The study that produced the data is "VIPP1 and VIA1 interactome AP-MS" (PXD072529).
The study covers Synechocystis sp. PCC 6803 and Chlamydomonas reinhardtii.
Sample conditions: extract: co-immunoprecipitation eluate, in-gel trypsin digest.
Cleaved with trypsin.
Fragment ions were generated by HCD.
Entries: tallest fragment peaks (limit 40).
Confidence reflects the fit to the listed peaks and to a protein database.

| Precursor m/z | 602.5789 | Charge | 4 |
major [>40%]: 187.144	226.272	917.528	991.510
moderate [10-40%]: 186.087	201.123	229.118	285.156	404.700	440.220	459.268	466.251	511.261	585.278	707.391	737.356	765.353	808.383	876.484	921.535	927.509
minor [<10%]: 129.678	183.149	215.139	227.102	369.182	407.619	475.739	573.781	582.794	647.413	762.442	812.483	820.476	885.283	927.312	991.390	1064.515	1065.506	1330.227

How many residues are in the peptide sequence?
Its length is 23 residues.

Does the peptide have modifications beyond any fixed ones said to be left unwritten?
Nope.

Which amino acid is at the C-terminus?
Arginine (R).

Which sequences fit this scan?
RDPAAPEAAANVVEVPLQLPHGR
Estimated confidence: confident, 99%

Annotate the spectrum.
[(285.156, "int ANV"), (404.700, "b8 2+"), (440.220, "b4"), (459.268, "y8 2+"), (466.251, "y4"), (475.739, "b10 2+"), (511.261, "b5"), (573.781, "b12-NH3 2+"), (707.391, "y6"), (737.356, "b7"), (820.476, "y7"), (917.528, "y8"), (1064.515, "b11")]

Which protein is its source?
VWFA domain-containing protein (CHLRE_13g589450v5, A0A2K3D0Z6, Chlamydomonas reinhardtii), residues 649 to 671.